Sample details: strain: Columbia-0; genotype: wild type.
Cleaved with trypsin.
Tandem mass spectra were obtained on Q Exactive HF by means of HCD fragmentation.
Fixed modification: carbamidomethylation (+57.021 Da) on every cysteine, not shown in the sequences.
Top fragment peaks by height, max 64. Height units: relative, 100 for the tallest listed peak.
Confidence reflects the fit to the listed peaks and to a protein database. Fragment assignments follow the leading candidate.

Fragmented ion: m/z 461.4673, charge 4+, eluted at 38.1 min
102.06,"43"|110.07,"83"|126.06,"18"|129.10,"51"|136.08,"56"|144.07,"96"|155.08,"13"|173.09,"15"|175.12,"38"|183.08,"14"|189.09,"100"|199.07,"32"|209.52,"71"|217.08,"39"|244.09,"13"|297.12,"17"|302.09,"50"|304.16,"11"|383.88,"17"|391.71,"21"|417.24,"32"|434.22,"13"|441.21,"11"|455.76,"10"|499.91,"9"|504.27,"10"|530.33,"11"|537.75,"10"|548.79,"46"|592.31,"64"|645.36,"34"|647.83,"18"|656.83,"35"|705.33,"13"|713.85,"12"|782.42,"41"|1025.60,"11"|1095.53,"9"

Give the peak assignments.
175.12 = y1, 304.16 = y2, 417.24 = y3, 530.33 = y4, 645.36 = y5, 782.42 = y6, 391.71 = y6++, 455.76 = y7++, 548.79 = y9++, 592.31 = y10++, 656.83 = y11++, 713.85 = y12++, 499.91 = y13+++, 217.08 = b2, 504.27 = y8-H2O++, 647.83 = y11-H2O++, 705.33 = y12-NH3++, 199.07 = b2-H2O, 189.09 = a2, 244.09 = internal-NE, 102.06 = Imm-E, 110.07 = Imm-H

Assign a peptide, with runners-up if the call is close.
DTEANESADKHDLLER (almost certain)

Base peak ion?
For m/z 189.09, the assignment is a2: the first 2 residues (DT), charge 1+, minus CO.

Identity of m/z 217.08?
The identity of the m/z 217.08 peak is b2: the first 2 residues (DT), charge 1+.

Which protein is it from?
tRNA (guanine(9)-N(1))-methyltransferase (AXX17_At5g46180, A0A178UF69), residues 316 to 331 (not unique: other genes encoding it, 1).

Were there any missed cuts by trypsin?
Missed after K10; count 1.